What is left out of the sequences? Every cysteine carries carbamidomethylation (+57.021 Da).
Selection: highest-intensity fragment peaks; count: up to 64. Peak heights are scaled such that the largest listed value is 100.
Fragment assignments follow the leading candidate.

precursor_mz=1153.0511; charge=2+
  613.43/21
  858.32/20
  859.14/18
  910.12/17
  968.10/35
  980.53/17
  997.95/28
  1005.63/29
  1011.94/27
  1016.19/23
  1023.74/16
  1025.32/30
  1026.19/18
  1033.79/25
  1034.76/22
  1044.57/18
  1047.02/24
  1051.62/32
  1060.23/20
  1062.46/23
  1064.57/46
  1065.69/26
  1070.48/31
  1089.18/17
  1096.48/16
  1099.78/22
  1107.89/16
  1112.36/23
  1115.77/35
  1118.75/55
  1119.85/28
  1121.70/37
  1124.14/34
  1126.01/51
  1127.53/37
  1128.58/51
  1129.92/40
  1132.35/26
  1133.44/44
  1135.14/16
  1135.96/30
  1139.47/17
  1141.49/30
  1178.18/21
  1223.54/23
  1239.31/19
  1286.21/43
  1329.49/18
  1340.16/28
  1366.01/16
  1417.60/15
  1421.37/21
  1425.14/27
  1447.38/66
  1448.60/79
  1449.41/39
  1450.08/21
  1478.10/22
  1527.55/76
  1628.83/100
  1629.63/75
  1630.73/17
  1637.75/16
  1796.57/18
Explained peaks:
1025.32 → y8
1124.14 → y9
1447.38 → y12
858.32 → b7
1527.55 → b13
1026.19 → y8 13C
ID: ELEQLNMPLLVCSECLSNR 0.90
Modifications: only the fixed ones; Calculated mass: 2304.0912 Da; Mass error: -1.6 ppm; Intensity explained: 13%; Bond coverage: 4 of 18; Neutral mass: 2304.088 Da

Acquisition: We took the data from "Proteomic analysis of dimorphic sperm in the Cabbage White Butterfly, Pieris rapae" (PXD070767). Source species: Pieris rapae rapae. The study characterizes the sperm proteome of the Cabbage White butterfly, comparing fertilizing eupyrene sperm with anucleate apyrene sperm. Sperm morphs were separated by panning from wild-caught adult males, pooled three males per biological replicate (six per morph), and analyzed label-free with technical replicates. The sample: health: wild-caught adult male. Proteins were cut into peptides with trypsin. MS2 spectra: CID, acquired on Orbitrap Fusion Lumos. Fragment tolerance: 0.5 m/z.